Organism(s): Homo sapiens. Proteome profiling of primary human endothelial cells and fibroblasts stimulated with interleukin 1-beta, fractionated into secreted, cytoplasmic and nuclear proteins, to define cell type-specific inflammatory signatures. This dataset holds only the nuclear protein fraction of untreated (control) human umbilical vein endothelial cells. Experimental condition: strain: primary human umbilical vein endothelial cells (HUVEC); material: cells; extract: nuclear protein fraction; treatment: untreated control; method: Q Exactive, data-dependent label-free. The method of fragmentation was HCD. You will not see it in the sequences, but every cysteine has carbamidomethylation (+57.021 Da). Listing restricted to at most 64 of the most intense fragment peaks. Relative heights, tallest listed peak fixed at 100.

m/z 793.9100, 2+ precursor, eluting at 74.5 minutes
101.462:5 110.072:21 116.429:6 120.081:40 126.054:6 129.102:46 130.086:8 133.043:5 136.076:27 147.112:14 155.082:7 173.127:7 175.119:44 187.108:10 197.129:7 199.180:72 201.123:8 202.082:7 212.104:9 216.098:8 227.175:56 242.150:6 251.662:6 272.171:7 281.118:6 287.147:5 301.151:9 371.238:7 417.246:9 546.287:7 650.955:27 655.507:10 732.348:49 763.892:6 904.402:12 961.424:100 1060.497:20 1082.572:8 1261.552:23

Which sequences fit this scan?
LLVSNVGGDGEEIER
Match probability: 90%
Next best: n/a

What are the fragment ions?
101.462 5 n/a
110.072 21 n/a
116.429 6 n/a
120.081 40 n/a
126.054 6 n/a
129.102 46 n/a
130.086 8 n/a
133.043 5 n/a
136.076 27 n/a
147.112 14 n/a
155.082 7 n/a
173.127 7 n/a
175.119 44 y1
187.108 10 VS internal
197.129 7 n/a
199.180 72 a2
201.123 8 n/a
202.082 7 SN internal
212.104 9 n/a
216.098 8 n/a
227.175 56 b2
242.150 6 n/a
251.662 6 n/a
272.171 7 n/a
281.118 6 n/a
287.147 5 n/a
301.151 9 VSN internal
371.238 7 n/a
417.246 9 y3
546.287 7 y4
650.955 27 n/a
655.507 10 n/a
732.348 49 y6
763.892 6 n/a
904.402 12 y8
961.424 100 y9
1060.497 20 y10
1082.572 8 n/a
1261.552 23 y12

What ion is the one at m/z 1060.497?
m/z 1060.497 corresponds to y10, i.e. the last 10 residues (VGGDGEEIER), charge 1+.

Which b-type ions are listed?
b2.